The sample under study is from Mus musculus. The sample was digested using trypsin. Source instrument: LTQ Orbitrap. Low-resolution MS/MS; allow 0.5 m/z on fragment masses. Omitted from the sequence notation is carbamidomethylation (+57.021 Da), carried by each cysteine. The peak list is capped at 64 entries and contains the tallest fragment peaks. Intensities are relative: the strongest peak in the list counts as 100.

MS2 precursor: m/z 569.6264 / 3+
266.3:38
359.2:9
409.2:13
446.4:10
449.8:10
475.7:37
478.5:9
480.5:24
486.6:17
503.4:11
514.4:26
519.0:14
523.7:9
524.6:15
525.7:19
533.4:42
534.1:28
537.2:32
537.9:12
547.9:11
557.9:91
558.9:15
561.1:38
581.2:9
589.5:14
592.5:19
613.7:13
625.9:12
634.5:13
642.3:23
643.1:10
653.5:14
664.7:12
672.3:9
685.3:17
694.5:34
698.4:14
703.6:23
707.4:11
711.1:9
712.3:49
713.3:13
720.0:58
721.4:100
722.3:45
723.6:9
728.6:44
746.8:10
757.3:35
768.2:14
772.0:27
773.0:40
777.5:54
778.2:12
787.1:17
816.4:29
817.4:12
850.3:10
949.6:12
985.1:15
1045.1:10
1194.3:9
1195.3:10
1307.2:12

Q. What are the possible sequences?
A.
1. YSQK[+6.0201]EDK[+6.0201]YEEEIK[+6.0201], secure

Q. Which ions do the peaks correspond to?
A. y2+ (266.3); b7++ (446.4); y7++ (475.7); b8-H2O++ or b12+++ (519.0); y8++ (533.4); b9++ (592.5); b5+ (642.3); b5+ iso1 (643.1); y5+ (653.5); y10++ (664.7); b11-H2O++ (712.3); b11++ (721.4); b6+ (757.3); b12++ (778.2); y6+ (816.4); y6+ iso1 (817.4)

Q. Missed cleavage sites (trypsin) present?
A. No.

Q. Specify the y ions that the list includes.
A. y2, y5, y6, y7, y8 and y10.

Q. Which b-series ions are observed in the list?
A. b5, b6, b7, b9, b11 and b12.